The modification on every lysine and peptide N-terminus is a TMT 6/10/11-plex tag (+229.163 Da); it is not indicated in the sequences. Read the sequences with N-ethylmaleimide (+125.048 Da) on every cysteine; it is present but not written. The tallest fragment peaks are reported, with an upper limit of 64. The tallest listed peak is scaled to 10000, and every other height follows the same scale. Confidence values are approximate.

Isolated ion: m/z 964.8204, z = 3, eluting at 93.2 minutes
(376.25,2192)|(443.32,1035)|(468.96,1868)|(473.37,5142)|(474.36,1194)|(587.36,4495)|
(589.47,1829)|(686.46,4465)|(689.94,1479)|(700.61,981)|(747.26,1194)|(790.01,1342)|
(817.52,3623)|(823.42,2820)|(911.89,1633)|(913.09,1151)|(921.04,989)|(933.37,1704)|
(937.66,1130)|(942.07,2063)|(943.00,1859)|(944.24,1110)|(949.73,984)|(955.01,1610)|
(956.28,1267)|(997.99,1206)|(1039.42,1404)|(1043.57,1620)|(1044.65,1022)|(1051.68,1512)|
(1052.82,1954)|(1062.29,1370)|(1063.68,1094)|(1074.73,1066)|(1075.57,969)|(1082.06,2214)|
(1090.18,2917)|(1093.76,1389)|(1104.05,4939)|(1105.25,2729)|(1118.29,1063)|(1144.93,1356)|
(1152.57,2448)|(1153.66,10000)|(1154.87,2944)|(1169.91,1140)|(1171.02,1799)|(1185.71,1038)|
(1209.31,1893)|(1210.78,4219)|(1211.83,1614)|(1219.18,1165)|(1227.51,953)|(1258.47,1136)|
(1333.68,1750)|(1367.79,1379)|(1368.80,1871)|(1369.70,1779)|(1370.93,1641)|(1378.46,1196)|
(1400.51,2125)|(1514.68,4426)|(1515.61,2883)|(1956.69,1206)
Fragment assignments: [(376.25, "y1"), (468.96, "y6++"), (473.37, "y2"), (474.36, "y2 13C"), (587.36, "y3"), (589.47, "b3"), (686.46, "y4"), (689.94, "y10++"), (747.26, "y11++"), (817.52, "b4"), (823.42, "y5"), (1043.57, "b6"), (1044.65, "b6 13C"), (1051.68, "y7"), (1104.05, "b15++"), (1152.57, "y8 or y16++"), (1153.66, "b16++"), (1209.31, "y17++"), (1210.78, "b17++"), (1258.47, "y18++"), (1400.51, "b8"), (1514.68, "b9"), (1515.61, "b9 13C"), (1956.69, "b13")]
Best hit: FVLCPECENPETDLHVNPK (0.99)
Molecular formula: C123[13C]8H200N28[15N]2O39S2
Bonds covered: 14 of 18
Protein's organism: Mus musculus
Neutral mass: 2891.439 Da
Residues the ladder does not order: P5-E6, C7-E8, P10-T12

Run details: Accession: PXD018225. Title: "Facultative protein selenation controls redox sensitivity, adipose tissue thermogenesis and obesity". Species sampled: Mus musculus. Protease used: trypsin. Spectra were acquired by CID fragmentation; the instrument was LTQ Orbitrap Velos. Fragment masses are of low resolution, good to about 0.5 m/z.